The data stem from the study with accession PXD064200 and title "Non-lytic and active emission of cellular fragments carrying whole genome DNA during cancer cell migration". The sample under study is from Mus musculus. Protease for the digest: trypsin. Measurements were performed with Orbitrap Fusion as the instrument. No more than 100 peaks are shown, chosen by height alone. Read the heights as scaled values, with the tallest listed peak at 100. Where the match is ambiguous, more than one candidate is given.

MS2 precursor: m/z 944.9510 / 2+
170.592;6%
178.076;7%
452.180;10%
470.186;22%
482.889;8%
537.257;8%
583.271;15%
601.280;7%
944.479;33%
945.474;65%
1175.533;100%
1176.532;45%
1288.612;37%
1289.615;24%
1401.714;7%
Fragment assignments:
1175.533,y10+
1288.612,y11+
1401.714,y12+
601.280,b5+
470.186,b4-H2O+
583.271,b5-H2O+
1176.532,y10+ 13C
1289.615,y11+ 13C
Leading candidate: EEQTILPGDNLITEC[Carboxymethyl]R
Posterior probability: 60%